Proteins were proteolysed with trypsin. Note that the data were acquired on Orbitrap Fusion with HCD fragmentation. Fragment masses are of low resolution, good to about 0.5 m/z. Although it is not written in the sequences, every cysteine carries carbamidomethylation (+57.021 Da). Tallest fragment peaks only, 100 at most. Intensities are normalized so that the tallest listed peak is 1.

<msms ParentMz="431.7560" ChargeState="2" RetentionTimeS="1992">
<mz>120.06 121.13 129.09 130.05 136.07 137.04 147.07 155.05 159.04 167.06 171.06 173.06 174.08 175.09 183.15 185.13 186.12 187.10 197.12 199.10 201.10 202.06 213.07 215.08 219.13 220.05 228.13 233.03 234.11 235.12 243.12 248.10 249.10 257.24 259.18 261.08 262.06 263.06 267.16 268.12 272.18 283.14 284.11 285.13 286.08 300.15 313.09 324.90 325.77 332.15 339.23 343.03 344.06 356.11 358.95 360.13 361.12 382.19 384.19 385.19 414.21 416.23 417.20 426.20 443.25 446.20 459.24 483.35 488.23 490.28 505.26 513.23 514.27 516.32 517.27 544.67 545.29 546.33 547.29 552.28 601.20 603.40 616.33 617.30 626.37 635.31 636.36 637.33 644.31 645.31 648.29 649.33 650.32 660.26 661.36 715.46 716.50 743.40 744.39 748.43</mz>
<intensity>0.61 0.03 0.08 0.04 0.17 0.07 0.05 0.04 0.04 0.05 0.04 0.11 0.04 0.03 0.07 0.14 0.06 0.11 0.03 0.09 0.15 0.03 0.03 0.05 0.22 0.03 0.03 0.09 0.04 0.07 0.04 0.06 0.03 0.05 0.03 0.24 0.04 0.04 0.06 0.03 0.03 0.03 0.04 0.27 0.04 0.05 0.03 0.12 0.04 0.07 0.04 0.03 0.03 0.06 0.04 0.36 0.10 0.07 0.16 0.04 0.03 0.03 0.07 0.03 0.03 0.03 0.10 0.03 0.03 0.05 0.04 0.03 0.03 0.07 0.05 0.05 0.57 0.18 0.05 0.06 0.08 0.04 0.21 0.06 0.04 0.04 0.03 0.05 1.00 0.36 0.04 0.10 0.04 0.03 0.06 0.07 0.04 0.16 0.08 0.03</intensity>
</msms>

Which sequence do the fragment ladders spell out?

For precursor m/z 431.7560 and charge 2+: neutral mass 861.497 Da.

b-ion series, N-terminus onward, starting at 1.007 (a proton):
b(n) 285.13: +284.12 = possibly F + H, or H + M(+15.99), or K/Q + R (order not shown)
b(n) 382.19: +97.06 = P
b(n) 545.29: +163.10 = Y
b(n) 644.31: +99.02 = V
b(n) 743.40: +99.09 = V
What remains between the final b ion and the whole peptide (MH+, less water)? 101.09 = T

Combined: [284.12]PYVVT. These steps give only the mass of each gap.

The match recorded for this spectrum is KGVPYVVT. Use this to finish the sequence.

KGV weighs 284.185, for the gap of 284.12.
Calculated mass 861.496 Da; observed 861.497 Da.

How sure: 0.99
Assigned peaks: 120.06 y1 +T; 219.13 y2 +V; 285.13 b3 +KGV; 382.19 b4 +P; 545.29 b5 +Y; 644.31 b6 +V; 743.40 b7 +V; 201.10 y2-H2O; 300.15 y3-H2O; 267.16 b3-H2O; 626.37 b6-H2O; 257.24 a3; 616.33 a6; 136.07 imm(Y); 546.33 b5 iso1; 645.31 b6 iso1; 744.39 b7 iso1